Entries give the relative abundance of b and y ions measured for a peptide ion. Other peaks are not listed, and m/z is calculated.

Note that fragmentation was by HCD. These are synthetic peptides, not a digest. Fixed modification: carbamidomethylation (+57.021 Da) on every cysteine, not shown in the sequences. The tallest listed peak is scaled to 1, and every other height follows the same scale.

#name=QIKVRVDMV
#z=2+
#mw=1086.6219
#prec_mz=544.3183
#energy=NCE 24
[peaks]
118.086|0.157 y1
242.150|0.152 b2
249.127|0.126 y2
420.259|0.325 b7²⁺
423.747|0.117 y7²⁺
619.323|0.248 y5
718.392|0.502 y6
846.487|1.000 y7

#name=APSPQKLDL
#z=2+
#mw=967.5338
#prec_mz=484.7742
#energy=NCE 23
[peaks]
132.102|0.106 y1
169.097|0.284 b2
247.129|0.177 y2
256.129|0.316 b3
308.687|0.006 y5²⁺
357.213|0.162 y6²⁺
360.213|0.016 y3
361.713|0.017 b7²⁺
400.729|0.343 y7²⁺
419.227|0.337 b8²⁺
449.256|1.000 y8²⁺
481.241|0.044 b5
488.308|0.062 y4
609.336|0.051 b6
616.366|0.050 y5
713.419|0.697 y6
722.420|0.169 b7
800.451|0.602 y7
837.446|0.173 b8
897.504|0.044 y8

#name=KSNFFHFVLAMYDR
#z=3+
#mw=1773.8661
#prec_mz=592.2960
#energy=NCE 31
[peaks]
175.119|0.193 y1
290.146|0.021 y2
381.190|0.629 b6²⁺
384.689|0.016 y6²⁺
453.209|0.136 y3
454.724|0.584 b7²⁺
477.246|0.015 b4
504.259|0.293 b8²⁺
560.801|0.101 b9²⁺
576.287|0.104 y9²⁺
584.250|0.278 y4
596.319|0.098 b10²⁺
624.314|0.158 b5
649.821|0.055 y10²⁺
655.287|0.698 y5
723.355|0.035 y11²⁺
743.371|0.022 b12²⁺
761.373|0.502 b6
768.371|1.000 y6
780.377|0.103 y12²⁺
823.893|0.327 y13²⁺
867.439|0.557 y7
908.441|0.089 b7
1007.510|0.050 b8
1014.508|0.321 y8
1151.567|0.081 y9
1298.635|0.019 y10

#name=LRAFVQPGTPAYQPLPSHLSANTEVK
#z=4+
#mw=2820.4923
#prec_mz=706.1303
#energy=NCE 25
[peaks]
147.113|0.038 y1
244.653|0.007 b4²⁺
246.181|0.115 y2
270.192|0.013 b2
294.187|0.058 b5²⁺
341.230|0.005 b3
358.216|0.261 b6²⁺
375.224|0.008 y3
406.742|0.050 b7²⁺
435.253|0.091 b8²⁺
464.921|0.028 y13³⁺
476.271|0.010 y4
485.777|0.320 b9²⁺
488.298|0.105 b4
499.767|0.035 y9²⁺
534.303|0.012 b10²⁺
561.962|0.010 y15³⁺
569.822|0.032 b11²⁺
587.366|0.322 b5
590.314|0.011 y5
591.809|0.251 y11²⁺
617.992|0.964 y17³⁺
648.351|0.042 y12²⁺
651.354|0.035 b12²⁺
651.674|0.071 y18³⁺
661.352|0.023 y6
696.878|0.506 y13²⁺
703.032|0.227 y20³⁺
715.425|1.000 b6
748.384|0.091 y7
760.907|0.038 y14²⁺
842.439|0.146 y15²⁺
861.468|0.043 y8
869.499|0.075 b8
877.957|0.085 y16²⁺
926.484|0.819 y17²⁺
970.547|0.281 b9
977.007|0.046 y18²⁺
998.527|0.010 y9
1005.518|0.022 y19²⁺
1054.045|0.158 y20²⁺
1085.559|0.010 y10
1138.637|0.014 b11
1182.611|0.105 y11
1301.700|0.007 b12
1392.748|0.087 y13

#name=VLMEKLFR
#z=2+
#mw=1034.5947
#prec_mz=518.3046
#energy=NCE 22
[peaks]
175.119|0.066 y1
213.160|0.430 b2
322.187|0.078 y2
344.200|0.048 b3
412.228|0.941 y6²⁺
435.271|0.195 y3
468.770|0.643 y7²⁺
473.243|0.094 b4
563.366|0.252 y4
601.338|0.018 b5
692.409|0.348 y5
714.422|0.054 b6
823.449|1.000 y6
861.490|0.047 b7
936.534|0.071 y7

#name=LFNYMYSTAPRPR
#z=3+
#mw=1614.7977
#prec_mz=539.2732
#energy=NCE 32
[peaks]
175.119|0.017 y1
261.160|0.116 b2
263.166|0.009 y4²⁺
272.172|0.035 y2
298.685|0.009 y5²⁺
349.209|0.011 y6²⁺
375.203|0.050 b3
392.725|0.054 y7²⁺
428.273|0.002 y3
474.257|0.193 y8²⁺
525.326|0.042 y4
538.266|0.005 b4
539.777|0.304 y9²⁺
596.363|0.019 y5
621.308|0.324 y10²⁺
678.330|1.000 y11²⁺
697.410|0.019 y6
751.864|0.276 y12²⁺
784.442|0.042 y7
947.506|0.038 y8
1078.546|0.016 y9
1241.609|0.002 y10

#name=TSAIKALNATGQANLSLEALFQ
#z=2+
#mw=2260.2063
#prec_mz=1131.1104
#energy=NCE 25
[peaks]
147.076|0.221 y1
260.124|0.049 b3
294.145|0.812 y2
373.208|0.097 b4
407.229|0.205 y3
478.266|0.217 y4
501.303|0.042 b5
572.340|0.100 b6
607.309|0.162 y5
671.360|0.040 b14²⁺
685.424|0.263 b7
720.393|0.085 y6
727.902|0.119 b15²⁺
771.418|0.078 b16²⁺
799.467|0.163 b8
807.425|0.117 y7
827.960|0.075 b17²⁺
870.504|0.251 b9
892.481|0.379 b18²⁺
920.509|0.088 y8
928.000|1.000 b19²⁺
945.010|0.019 y18²⁺
971.552|0.190 b10
984.542|0.697 b20²⁺
1001.552|0.101 y19²⁺
1028.573|0.062 b11
1034.552|0.069 y9
1058.076|0.368 b21²⁺
1105.589|0.068 y10
1156.632|0.141 b12
1227.669|0.135 b13
1233.647|0.018 y11
1290.669|0.098 y12
1341.712|0.106 b14
1391.717|0.061 y13
1454.796|0.152 b15
1462.754|0.046 y14
1541.828|0.050 b16
1576.797|0.023 y15
1654.912|0.042 b17
1783.955|0.055 b18
1854.992|0.018 b19
1968.076|0.017 b20

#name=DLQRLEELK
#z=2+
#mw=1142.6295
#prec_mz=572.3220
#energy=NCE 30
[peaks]
147.113|0.414 y1
229.118|0.038 b2
260.197|0.492 y2
357.177|0.008 b3
378.206|0.025 b6²⁺
389.239|0.066 y3
442.727|0.055 b7²⁺
458.267|0.026 y7²⁺
513.278|0.048 b4
514.809|0.316 y8²⁺
518.282|0.026 y4
626.362|0.037 b5
631.366|0.032 y5
755.405|0.216 b6
787.467|0.034 y6
884.447|1.000 b7
915.526|0.050 y7
997.531|0.393 b8

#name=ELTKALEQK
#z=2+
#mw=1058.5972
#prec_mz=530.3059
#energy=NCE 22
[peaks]
147.113|0.325 y1
243.134|0.313 b2
275.171|1.000 y2
344.182|0.139 b3
404.214|0.124 y3
409.243|0.610 y7²⁺
465.785|0.365 y8²⁺
472.277|0.078 b4
517.298|0.151 y4
543.314|0.104 b5
588.335|0.425 y5
656.398|0.121 b6
716.430|0.241 y6
785.440|0.860 b7
817.478|0.557 y7
913.499|0.234 b8

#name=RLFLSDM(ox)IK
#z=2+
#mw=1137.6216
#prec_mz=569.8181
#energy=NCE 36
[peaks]
147.113|0.384 y1
260.197|0.125 y2
265.676|0.011 b4²⁺
270.192|0.029 b2
309.192|0.006 b5²⁺
366.706|0.010 b6²⁺
407.232|0.068 y3
417.261|0.099 b3
440.223|0.009 b7²⁺
522.259|0.012 y4
530.345|0.155 b4
609.291|0.013 y5
617.377|0.079 b5
722.375|0.010 y6
732.404|1.000 b6
869.444|0.012 y7
879.439|0.223 b7
982.528|0.008 y8
992.523|0.027 b8